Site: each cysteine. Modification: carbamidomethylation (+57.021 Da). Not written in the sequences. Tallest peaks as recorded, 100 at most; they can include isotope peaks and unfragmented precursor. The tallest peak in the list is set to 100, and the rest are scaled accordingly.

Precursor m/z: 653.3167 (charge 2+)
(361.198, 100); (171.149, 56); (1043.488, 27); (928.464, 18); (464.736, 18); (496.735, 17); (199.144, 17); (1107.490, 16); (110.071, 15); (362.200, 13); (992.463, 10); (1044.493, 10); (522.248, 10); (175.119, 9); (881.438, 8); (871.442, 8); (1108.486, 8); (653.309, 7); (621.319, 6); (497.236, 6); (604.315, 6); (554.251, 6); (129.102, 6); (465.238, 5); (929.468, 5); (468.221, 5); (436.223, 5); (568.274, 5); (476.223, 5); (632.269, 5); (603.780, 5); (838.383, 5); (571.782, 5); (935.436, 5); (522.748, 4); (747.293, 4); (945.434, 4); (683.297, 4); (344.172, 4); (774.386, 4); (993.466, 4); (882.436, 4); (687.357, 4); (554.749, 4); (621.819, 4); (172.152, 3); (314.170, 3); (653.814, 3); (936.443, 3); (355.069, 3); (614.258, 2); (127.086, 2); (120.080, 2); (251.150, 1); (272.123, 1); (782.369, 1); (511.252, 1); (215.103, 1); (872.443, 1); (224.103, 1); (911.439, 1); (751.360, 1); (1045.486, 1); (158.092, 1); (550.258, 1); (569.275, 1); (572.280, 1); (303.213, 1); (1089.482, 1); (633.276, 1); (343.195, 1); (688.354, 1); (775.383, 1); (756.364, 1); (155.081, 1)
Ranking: {"VVDGPSM(+15.99)KDWR": 0.99}
Molecular formula: C56H88N16O18S
Calculated mass: 1304.6183 Da
Error: +0.4 ppm
Protein match: Glyceraldehyde-3-phosphate dehydrogenase (DPMN_123012, A0A9D4GTI0)
Organism: Dreissena polymorpha
Neutral mass: 1304.619 Da
Fragment ions: y2 361.198, a2 171.149, y9-CH4SO 1043.488, y8-CH4SO 928.464, y8-CH4SO++ 464.736, y8++ 496.735, b2 199.144, y9 1107.490, y2 isotope 362.200, y8 992.463, y9-CH4SO isotope 1044.493, y9-CH4SO++ 522.248, y1 175.119, b9-CH4SO 881.438, y7-CH4SO 871.442, y9 isotope 1108.486, parent-CH4SO++ 621.319, y8++ isotope 497.236, y4 604.315, y9++ 554.251, y8-CH4SO++ isotope 465.238, y8-CH4SO isotope 929.468, y7++ 468.221, y7-CH4SO++ 436.223, y3 476.223, y10++ 603.780, y6 838.383, y10-CH4SO++ 571.782, y7 935.436, y9-CH4SO++ isotope 522.748, b9 945.434, y2-NH3 344.172, y6-CH4SO 774.386, y8 isotope 993.466, b9-CH4SO isotope 882.436, y5-CH4SO 687.357, y9++ isotope 554.749, parent-CH4SO++ isotope 621.819, a2 isotope 172.152, b3 314.170, y7 isotope 936.443, int. GP-CO 127.086, int. VDG 272.123, int. VD 215.103, y7-CH4SO isotope 872.443, y5 751.360, y1-NH3 158.092, y10-CH4SO++ isotope 572.280, y9-H2O 1089.482, y6-CH4SO isotope 775.383, int. GP 155.081

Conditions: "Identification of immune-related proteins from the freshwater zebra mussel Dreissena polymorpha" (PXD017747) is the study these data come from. The biological material was derived from Dreissena polymorpha. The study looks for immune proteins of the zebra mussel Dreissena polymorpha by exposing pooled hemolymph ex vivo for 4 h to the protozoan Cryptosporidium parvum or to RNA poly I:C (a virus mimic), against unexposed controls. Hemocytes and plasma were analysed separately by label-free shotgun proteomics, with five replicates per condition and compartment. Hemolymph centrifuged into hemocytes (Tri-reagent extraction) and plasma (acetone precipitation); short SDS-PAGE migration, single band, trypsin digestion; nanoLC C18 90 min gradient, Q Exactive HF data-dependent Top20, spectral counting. Digested with trypsin. What were the spectra measured on? Q Exactive HF.